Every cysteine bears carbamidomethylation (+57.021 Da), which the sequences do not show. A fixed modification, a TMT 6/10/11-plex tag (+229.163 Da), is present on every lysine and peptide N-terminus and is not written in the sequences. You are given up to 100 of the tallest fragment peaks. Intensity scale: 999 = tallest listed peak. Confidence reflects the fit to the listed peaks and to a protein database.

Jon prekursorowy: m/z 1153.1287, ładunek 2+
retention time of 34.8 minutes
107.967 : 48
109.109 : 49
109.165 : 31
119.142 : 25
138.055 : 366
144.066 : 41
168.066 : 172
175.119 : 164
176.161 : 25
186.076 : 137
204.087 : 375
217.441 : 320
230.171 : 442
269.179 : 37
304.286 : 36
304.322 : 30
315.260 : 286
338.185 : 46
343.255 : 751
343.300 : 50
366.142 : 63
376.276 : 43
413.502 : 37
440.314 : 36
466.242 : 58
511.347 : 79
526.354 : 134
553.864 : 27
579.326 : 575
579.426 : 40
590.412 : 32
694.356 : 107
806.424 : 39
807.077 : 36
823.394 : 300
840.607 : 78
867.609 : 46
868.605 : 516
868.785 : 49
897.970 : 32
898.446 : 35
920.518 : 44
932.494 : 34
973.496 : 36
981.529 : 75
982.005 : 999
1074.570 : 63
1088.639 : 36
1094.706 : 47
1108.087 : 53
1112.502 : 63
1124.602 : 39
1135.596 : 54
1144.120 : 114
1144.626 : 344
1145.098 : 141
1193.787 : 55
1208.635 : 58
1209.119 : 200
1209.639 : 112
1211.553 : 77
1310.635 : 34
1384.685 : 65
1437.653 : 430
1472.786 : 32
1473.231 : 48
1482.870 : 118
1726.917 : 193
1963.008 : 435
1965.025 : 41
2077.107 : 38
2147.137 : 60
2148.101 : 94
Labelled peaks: {"y1 +R": 175.119, "y2 +Y": 338.185, "y3 +Q": 466.242, "y4 +I": 579.326, "y5 +D": 694.356, "y6 +E": 823.394, "y9 +SSD": 1112.502, "y10 +V": 1211.553, "y12 +PE": 1437.653, "y13^2 +K": 897.970, "y15 +PA": 1963.008, "y15^2": 982.005, "b1 +L": 343.255, "b2 +P": 440.314, "b3 +A": 511.347, "b4 +K": 868.605, "b6 +PE": 1094.706, "b7 +V": 1193.787, "b10 +SSD": 1482.870, "b12 +ED": 1726.917, "b13^2 +I": 920.518, "y15-NH3^2": 973.496, "a1": 315.260, "a4": 840.607, "precursor-H2O^2": 1144.120, "precursor-NH3^2": 1144.626, "internal-PAK": 526.354, "tag ion": 230.171}
Leading candidate: LPAKPEVSSDEDIQYR
Probability: 99%
Mass error: +2.7 ppm | Share of listed intensity explained: 65% | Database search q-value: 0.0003 | Source protein: Trifunctional enzyme subunit alpha, mitochondrial (Hadha, Q64428) | Protein positions: 661-676 | Protein's organism: Rattus norvegicus | Order taken from the database: P5-E6, S8-D10

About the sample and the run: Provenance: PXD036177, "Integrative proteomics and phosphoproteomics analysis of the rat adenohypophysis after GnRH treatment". Taxon: Rattus norvegicus. Sample details: material: adenohypophysis; multiplexed conditions: negative control and GnRH (gonadorelin) treated. Proteolysis was carried out with trypsin. Spectra from Q Exactive HF, fragmentation method HCD.